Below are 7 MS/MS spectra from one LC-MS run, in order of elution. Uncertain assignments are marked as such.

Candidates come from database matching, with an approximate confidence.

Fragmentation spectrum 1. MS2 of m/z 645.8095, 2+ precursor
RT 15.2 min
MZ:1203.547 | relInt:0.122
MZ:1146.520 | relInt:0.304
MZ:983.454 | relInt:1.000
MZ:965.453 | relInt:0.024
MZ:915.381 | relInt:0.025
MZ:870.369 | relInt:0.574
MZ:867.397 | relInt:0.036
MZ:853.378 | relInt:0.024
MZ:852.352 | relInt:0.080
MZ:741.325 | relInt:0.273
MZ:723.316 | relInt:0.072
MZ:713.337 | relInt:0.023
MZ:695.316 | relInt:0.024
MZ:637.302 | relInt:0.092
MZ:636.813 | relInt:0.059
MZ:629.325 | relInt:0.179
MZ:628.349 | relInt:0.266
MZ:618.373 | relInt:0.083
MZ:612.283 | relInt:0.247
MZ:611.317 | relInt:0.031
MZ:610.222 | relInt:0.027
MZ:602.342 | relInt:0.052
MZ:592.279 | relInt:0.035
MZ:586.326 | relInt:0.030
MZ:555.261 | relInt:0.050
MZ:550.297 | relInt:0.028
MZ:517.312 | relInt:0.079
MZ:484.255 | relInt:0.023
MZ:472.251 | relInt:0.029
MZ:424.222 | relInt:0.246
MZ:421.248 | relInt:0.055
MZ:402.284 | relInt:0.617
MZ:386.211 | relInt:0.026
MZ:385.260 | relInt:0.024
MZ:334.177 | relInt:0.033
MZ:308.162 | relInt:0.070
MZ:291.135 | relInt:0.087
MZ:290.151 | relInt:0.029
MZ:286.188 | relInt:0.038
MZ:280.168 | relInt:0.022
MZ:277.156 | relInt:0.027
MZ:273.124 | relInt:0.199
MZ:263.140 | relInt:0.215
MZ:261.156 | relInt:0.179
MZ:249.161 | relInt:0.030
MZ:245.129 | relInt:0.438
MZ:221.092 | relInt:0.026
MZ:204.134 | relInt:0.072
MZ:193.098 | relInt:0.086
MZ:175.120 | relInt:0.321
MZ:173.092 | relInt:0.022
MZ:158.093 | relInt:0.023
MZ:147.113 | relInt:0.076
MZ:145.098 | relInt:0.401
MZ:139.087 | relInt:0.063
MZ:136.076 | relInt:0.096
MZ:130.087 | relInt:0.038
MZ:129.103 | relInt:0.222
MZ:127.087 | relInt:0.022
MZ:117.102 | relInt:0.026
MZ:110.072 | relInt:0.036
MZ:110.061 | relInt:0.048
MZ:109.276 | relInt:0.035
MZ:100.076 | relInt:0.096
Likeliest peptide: KYIEEGM[+15.9949]YGGK
Certainty: 0.90
Fragment assignments: 129.103 -> y1-H2O, 130.087 -> y1-NH3, 136.076 -> imm(Y), 147.113 -> y1, 204.134 -> y2, 261.156 -> y3, 424.222 -> y4, 637.302 -> parent-NH3 2+, 867.397 -> b7

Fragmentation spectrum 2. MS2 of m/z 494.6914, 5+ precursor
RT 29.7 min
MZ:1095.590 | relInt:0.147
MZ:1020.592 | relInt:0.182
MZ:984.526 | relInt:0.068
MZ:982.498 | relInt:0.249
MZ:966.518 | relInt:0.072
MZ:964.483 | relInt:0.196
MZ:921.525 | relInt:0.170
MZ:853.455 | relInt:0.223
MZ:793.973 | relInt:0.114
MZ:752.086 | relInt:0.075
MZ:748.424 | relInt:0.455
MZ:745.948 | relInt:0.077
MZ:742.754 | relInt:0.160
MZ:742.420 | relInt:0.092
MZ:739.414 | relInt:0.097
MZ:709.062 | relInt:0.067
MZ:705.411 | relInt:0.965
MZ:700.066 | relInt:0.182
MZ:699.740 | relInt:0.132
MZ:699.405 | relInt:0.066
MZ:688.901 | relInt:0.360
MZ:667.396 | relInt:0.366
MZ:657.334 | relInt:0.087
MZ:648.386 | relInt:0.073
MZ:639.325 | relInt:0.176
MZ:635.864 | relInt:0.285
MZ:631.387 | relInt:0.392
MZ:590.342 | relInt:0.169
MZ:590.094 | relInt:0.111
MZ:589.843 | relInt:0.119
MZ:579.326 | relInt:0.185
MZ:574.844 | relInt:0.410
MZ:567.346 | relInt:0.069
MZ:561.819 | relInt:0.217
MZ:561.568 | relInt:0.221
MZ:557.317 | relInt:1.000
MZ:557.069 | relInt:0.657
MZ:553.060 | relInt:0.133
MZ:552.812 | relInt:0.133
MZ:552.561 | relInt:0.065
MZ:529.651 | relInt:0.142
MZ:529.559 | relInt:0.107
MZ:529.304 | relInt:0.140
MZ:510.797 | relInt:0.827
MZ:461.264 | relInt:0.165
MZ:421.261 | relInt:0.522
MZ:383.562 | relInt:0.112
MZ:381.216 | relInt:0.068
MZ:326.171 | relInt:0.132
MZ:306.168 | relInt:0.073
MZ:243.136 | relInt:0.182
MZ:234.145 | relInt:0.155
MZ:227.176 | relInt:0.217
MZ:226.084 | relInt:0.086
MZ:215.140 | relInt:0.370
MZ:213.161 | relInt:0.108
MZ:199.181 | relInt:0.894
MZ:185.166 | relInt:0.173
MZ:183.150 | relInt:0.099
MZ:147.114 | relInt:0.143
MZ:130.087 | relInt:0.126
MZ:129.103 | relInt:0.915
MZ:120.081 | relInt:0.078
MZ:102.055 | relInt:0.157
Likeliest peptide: LLENGTRVPIDLKVGDRVLFSK
Certainty: 0.99
Fragment assignments: 102.055 -> imm(E), 120.081 -> imm(F), 129.103 -> y1-H2O, 130.087 -> y1-NH3, 147.114 -> y1, 185.166 -> int(VL-CO), 199.181 -> a2, 213.161 -> int(VL), 215.140 -> int(LE-CO), 227.176 -> b2, 234.145 -> y2, 243.136 -> int(LE), 326.171 -> int(PID), 381.216 -> y3, 383.562 -> y10 3+, 421.261 -> y11 3+, 461.264 -> y8 2+, 510.797 -> y9 2+, 529.651 -> y14 3+, 574.844 -> y10 2+, 631.387 -> y11 2+, 648.386 -> y17 3+, 667.396 -> y18 3+, 688.901 -> y12 2+, 705.411 -> y19 3+, 748.424 -> y20 3+, 793.973 -> y14 2+, 921.525 -> y8, 1020.592 -> y9

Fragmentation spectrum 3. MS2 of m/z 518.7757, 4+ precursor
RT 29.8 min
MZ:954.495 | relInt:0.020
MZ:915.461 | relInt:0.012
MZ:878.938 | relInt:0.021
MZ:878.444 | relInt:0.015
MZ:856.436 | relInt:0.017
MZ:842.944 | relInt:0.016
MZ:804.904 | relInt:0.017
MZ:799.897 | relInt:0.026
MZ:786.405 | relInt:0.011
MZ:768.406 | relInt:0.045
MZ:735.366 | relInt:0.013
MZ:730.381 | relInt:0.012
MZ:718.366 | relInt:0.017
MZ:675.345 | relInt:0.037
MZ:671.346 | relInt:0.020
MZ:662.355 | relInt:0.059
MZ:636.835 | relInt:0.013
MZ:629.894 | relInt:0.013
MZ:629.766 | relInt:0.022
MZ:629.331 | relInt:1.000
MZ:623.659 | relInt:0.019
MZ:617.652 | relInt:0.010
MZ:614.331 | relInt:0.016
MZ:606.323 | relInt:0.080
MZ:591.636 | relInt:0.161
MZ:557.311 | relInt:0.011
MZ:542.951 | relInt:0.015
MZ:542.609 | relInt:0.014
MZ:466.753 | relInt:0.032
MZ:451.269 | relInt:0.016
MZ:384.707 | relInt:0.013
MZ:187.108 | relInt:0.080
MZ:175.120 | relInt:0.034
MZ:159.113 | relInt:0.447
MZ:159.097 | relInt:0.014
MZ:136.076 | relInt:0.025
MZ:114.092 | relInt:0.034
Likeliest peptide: SVLFREETRWPGYYIR
Certainty: 0.99
Fragment assignments: 136.076 -> imm(Y), 159.113 -> a2, 175.120 -> y1, 187.108 -> b2, 384.707 -> y6 2+, 451.269 -> y3, 542.609 -> y12 3+, 591.636 -> y13 3+, 606.323 -> y9 2+, 614.331 -> y4, 629.331 -> y14 3+, 662.355 -> y15 3+, 735.366 -> y11 2+, 768.406 -> y6, 804.904 -> y12-NH3 2+, 878.444 -> y13-NH3 2+, 878.938 -> y13-NH3 2+ isotope, 954.495 -> y7

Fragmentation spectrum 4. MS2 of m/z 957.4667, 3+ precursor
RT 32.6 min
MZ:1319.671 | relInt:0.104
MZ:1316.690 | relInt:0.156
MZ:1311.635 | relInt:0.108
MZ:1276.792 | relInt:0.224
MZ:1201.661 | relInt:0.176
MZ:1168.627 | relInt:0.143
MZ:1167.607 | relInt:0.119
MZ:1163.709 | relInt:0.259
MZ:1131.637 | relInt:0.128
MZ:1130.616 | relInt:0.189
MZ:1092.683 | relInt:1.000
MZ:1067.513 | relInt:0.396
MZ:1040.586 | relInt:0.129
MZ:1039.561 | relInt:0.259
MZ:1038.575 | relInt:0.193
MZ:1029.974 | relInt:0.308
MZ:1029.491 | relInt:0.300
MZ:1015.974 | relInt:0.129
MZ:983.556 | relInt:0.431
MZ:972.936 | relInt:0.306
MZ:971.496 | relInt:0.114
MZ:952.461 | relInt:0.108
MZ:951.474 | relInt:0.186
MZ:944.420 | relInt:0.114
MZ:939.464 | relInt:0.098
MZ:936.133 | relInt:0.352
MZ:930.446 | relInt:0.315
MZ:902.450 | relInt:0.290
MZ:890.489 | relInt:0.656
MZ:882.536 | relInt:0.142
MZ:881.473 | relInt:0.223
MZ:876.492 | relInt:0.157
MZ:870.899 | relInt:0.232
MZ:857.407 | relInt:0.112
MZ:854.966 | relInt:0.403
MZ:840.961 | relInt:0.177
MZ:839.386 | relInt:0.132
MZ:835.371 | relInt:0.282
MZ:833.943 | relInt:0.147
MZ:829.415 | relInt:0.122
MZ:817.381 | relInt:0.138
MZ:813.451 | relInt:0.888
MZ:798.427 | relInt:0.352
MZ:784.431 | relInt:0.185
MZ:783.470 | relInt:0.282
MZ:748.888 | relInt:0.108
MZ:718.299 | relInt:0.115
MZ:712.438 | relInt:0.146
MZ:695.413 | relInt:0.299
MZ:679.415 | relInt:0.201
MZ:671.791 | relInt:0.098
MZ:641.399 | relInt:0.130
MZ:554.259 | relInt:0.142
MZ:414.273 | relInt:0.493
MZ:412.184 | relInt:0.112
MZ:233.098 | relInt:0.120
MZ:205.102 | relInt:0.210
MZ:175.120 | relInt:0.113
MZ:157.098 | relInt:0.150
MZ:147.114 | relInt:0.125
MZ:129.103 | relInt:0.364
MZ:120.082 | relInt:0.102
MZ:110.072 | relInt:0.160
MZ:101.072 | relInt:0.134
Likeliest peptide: TMQGYHVLHPM[+15.9949]GWDAFGLPAENAAIK
Certainty: 0.90
Fragment assignments: 101.072 -> imm(Q), 110.072 -> imm(H), 120.082 -> imm(F), 129.103 -> y1-H2O, 147.114 -> y1, 205.102 -> a2, 233.098 -> b2, 412.184 -> int(PAEN), 554.259 -> int(PAENAA), 718.299 -> b6, 813.451 -> y8, 817.381 -> b7, 835.371 -> b14 2+, 870.899 -> b15 2+, 902.450 -> y17 2+, 930.446 -> b8, 936.133 -> parent-CH4SO 3+, 944.420 -> b16 2+, 951.474 -> parent-H2O 3+, 972.936 -> b17 2+, 983.556 -> y10, 1029.491 -> b18 2+, 1067.513 -> b9, 1130.616 -> y11, 1201.661 -> y12, 1316.690 -> y13, 1319.671 -> y24 2+
Probable co-eluting peptide: VDKHSTGGVGDKTTLVLAPLVAAAGVPVAK [z=3] - 414.273 -> y4, 641.399 -> y7, 712.438 -> y8, 1092.683 -> y12

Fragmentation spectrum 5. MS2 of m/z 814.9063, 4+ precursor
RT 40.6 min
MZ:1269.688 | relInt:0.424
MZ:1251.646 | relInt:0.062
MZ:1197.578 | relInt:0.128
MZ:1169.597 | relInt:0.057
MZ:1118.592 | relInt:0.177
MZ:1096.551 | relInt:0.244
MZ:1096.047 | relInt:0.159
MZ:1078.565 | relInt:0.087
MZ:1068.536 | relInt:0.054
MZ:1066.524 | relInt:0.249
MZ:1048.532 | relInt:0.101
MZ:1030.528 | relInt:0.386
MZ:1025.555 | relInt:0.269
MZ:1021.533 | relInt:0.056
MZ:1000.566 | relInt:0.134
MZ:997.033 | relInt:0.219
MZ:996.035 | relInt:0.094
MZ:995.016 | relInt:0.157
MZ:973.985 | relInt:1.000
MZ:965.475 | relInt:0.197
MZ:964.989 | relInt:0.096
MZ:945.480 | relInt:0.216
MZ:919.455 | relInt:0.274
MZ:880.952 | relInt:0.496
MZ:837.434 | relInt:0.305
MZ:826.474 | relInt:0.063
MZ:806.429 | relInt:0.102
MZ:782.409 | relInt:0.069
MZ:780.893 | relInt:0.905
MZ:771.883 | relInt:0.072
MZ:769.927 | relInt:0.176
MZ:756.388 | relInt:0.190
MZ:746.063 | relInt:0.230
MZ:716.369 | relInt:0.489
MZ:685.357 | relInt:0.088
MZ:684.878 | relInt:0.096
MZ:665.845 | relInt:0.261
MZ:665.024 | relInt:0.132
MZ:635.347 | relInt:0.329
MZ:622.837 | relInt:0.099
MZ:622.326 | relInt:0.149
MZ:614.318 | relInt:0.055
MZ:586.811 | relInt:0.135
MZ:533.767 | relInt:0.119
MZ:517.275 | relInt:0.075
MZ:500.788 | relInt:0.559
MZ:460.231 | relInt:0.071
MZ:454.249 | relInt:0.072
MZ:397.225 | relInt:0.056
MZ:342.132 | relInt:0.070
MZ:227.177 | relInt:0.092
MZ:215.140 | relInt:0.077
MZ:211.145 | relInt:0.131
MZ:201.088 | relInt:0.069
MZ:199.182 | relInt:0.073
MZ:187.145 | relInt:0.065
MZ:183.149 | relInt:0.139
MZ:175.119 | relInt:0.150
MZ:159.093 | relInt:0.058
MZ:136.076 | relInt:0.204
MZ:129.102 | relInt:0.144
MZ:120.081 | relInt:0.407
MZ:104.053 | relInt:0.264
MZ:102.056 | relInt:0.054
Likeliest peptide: LTAEQAAAYFMLGESIETSAGDPTRAGQSKR
Certainty: 0.99
Fragment assignments: 102.056 -> imm(E), 104.053 -> imm(M), 120.081 -> imm(F), 136.076 -> imm(Y), 175.119 -> y1, 187.145 -> a2, 201.088 -> int(AE), 215.140 -> b2, 500.788 -> y9 2+, 586.811 -> y11 2+, 614.318 -> b6, 622.326 -> y12 2+, 665.845 -> y13 2+, 685.357 -> b7, 716.369 -> y14 2+, 756.388 -> b8, 771.883 -> y15-H2O 2+, 780.893 -> y15 2+, 837.434 -> y16 2+, 880.952 -> y17 2+, 919.455 -> b9, 945.480 -> y18 2+, 964.989 -> y19-H2O 2+, 965.475 -> y19-NH3 2+, 973.985 -> y19 2+, 1000.566 -> y9, 1021.533 -> y20-H2O 2+, 1030.528 -> y20 2+, 1066.524 -> b10, 1096.047 -> y21 2+, 1096.551 -> y21 2+ isotope, 1169.597 -> y22 2+, 1197.578 -> b11

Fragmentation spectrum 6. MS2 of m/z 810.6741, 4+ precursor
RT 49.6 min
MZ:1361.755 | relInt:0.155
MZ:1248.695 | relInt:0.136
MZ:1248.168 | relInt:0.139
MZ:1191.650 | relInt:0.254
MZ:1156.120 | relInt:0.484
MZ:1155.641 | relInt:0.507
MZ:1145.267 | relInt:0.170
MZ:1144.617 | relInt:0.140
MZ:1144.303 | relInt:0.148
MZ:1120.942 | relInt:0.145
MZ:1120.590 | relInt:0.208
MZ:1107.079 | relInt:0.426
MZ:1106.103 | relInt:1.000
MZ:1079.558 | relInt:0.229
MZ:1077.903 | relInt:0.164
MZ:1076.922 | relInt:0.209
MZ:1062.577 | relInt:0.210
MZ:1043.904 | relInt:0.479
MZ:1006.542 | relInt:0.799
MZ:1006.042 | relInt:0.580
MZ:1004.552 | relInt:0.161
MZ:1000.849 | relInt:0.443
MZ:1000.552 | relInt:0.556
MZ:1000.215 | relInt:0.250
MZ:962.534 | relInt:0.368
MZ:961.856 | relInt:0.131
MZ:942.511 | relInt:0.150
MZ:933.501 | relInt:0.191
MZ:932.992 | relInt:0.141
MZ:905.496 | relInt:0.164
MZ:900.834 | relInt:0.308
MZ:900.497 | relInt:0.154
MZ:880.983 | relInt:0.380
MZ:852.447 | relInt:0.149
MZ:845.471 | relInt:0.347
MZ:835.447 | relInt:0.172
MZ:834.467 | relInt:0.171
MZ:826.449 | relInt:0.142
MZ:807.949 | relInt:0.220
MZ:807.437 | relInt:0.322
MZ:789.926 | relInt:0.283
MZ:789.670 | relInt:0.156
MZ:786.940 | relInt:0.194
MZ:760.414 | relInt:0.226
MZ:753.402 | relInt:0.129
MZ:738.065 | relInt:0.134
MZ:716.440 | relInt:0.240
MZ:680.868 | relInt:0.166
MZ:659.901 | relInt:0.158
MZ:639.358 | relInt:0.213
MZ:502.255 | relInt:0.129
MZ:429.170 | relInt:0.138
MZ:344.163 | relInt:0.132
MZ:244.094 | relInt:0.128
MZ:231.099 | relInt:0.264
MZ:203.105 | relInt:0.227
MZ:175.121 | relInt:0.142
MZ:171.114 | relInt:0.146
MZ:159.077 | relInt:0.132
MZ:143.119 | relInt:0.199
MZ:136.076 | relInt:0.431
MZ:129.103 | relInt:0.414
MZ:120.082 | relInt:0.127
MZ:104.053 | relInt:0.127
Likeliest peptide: TETGIDQNAVSISYAAVELAKQQFKDLSGR
Certainty: 0.90
Fragment assignments: 120.082 -> imm(F), 136.076 -> imm(Y), 175.121 -> y1, 203.105 -> a2, 231.099 -> b2, 502.255 -> b5, 639.358 -> y11 2+, 760.414 -> y13 2+, 845.471 -> y15 2+, 880.983 -> y16 2+, 933.501 -> y8-NH3, 962.534 -> y17 2+, 1006.042 -> y18 2+, 1006.542 -> y18 2+ isotope, 1062.577 -> y19 2+, 1106.103 -> y20 2+, 1155.641 -> y21 2+, 1248.168 -> y23 2+

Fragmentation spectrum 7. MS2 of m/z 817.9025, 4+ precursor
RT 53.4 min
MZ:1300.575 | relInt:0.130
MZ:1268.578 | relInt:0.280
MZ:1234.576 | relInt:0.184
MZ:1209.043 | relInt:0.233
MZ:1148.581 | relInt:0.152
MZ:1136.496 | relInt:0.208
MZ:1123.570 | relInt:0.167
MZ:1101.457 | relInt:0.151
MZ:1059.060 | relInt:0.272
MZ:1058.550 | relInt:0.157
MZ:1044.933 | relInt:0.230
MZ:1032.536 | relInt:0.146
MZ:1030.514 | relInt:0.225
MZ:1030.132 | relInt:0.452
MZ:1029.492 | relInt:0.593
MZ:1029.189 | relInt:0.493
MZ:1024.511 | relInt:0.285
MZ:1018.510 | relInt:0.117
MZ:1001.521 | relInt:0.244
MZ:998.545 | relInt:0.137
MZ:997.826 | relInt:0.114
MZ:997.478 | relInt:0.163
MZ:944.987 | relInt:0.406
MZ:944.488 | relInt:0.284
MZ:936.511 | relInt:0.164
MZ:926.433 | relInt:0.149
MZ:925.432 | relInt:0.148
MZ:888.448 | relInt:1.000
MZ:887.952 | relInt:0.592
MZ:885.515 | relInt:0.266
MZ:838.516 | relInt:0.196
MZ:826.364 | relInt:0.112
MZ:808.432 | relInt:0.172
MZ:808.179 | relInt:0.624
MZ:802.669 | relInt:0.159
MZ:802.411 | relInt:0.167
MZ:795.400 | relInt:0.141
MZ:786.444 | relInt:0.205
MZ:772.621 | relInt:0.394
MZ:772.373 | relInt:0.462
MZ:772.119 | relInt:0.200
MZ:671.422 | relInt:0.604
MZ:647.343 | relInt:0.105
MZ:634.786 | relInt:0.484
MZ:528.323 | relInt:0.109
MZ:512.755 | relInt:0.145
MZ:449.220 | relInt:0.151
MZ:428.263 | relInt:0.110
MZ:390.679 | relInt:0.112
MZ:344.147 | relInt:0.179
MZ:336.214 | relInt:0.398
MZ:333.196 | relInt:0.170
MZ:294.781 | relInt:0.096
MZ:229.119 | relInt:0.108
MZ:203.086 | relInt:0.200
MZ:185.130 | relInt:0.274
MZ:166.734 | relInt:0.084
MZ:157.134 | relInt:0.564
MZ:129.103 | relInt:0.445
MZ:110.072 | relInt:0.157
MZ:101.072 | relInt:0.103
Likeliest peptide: M[+15.9949]MIDRYVVEDLLGQLELSFKDGETHWK
Certainty: 0.60
Not ruled out: MM[+15.9949]IDRYVVEDLLGQLELSFKDGETHWK (confidence 0.30)
Same sequence; the site is what is uncertain.
Fragment assignments, taking the likeliest candidate: 101.072 -> imm(Q), 110.072 -> imm(H), 129.103 -> y1-H2O, 333.196 -> y2, 344.147 -> int(VED), 512.755 -> b8 2+, 634.786 -> b10 2+, 795.400 -> y13 2+, 826.364 -> b6, 887.952 -> y15 2+, 888.448 -> b15-NH3 2+, 925.432 -> b7, 926.433 -> b7 isotope, 944.488 -> y16 2+, 944.987 -> y16 2+ isotope, 1024.511 -> b8, 1058.550 -> y18 2+, 1059.060 -> y18 2+ isotope, 1136.496 -> b9-NH3, 1234.576 -> y10, 1268.578 -> b10

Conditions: Origin (species): Desulfofundulus sp. TPOSR. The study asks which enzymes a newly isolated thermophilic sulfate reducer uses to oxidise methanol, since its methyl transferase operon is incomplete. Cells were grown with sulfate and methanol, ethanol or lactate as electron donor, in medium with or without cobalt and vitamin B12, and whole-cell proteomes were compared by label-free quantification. Recorded for this sample: strain: TPOSR (DSM 110707); genome: GCF_011393055.1; material: cells; treatment: lactate (20 mM) as electron donor; time: mid-exponential phase. Proteolytic enzyme: trypsin. The instrument was Orbitrap Exploris 480, and the fragmentation method was HCD.